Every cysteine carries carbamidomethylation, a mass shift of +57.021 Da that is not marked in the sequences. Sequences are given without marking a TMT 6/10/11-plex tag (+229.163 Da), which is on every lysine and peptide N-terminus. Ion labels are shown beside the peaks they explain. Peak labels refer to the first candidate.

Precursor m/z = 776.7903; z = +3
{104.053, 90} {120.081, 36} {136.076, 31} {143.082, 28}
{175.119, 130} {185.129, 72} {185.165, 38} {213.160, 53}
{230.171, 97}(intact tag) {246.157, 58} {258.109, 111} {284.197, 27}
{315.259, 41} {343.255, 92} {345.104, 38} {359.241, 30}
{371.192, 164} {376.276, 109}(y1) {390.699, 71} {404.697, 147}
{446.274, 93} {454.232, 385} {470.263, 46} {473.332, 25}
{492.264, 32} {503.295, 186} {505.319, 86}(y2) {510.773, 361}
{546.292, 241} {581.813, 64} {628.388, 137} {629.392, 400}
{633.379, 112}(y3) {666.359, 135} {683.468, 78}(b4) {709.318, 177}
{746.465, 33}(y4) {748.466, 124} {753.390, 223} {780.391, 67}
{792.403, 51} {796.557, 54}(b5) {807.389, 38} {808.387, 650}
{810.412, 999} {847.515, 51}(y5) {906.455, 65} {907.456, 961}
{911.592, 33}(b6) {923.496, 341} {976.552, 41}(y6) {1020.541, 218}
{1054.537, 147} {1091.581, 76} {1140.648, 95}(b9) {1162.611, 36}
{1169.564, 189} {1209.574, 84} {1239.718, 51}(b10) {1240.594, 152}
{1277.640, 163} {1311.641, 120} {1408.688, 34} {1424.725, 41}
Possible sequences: {"VQLLLN(+0.98)GGDVLETLQEK": "90%"}
Precursor mass error: +5.9 ppm | Intensity explained: 9% | Cleavages seen: 11 of 16 | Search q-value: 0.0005 | Precursor neutral mass: 2327.349 Da

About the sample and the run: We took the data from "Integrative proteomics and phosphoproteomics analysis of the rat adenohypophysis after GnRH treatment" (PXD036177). Organism: Rattus norvegicus. The sample: material: adenohypophysis; multiplexed conditions: negative control and GnRH (gonadorelin) treated. The protease here was trypsin. Acquired on Q Exactive HF with HCD.